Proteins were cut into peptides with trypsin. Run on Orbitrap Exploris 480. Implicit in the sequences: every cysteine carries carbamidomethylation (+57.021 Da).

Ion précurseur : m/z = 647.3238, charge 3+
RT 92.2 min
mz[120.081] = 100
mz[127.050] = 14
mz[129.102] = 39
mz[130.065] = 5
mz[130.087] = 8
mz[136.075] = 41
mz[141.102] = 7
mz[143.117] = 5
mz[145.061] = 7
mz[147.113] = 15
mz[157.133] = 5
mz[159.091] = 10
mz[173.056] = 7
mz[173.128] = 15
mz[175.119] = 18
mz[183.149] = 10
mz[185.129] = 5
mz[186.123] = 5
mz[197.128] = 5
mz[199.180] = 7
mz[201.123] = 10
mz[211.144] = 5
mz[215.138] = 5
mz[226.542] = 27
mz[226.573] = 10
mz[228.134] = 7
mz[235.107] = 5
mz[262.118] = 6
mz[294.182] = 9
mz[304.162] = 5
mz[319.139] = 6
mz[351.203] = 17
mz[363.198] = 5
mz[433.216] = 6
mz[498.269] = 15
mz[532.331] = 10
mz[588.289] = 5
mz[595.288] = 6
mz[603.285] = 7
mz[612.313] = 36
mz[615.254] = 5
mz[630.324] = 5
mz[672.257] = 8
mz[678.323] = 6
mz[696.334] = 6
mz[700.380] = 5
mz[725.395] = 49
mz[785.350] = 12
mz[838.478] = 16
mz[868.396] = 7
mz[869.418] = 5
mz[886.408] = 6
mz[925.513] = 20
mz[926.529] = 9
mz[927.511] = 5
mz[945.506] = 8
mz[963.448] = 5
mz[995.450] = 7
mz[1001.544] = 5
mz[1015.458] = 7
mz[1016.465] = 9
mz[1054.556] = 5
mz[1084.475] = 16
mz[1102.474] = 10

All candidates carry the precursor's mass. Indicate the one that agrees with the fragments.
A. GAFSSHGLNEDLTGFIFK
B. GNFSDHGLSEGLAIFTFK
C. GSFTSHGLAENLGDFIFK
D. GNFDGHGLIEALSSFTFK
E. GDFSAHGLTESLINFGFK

E (GDFSAHGLTESLINFGFK). b and y ion matches: 2 for A, 3 for B, 3 for C, 4 for D and 16 for E.

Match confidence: 99%
Annotated peaks:
120.081: imm F
129.102: y1-H2O
130.087: y1-NH3
145.061: a2
147.113: y1
173.056: b2
173.128: internal-SL-CO
197.128: internal-LT-H2O
201.123: internal-SL
215.138: internal-LT
228.134: internal-IN
235.107: internal-FS
262.118: internal-NF
294.182: y2
319.139: internal-NFG
351.203: y3
363.198: y6^2
498.269: y4
595.288: y5-NH3
612.313: y5
615.254: b6
725.395: y6
785.350: b8
838.478: y7
868.396: b9-H2O
886.408: b9
925.513: y8
1015.458: b10
1016.465: b10 M+1
1054.556: y9
1084.475: b11-H2O
1102.474: b11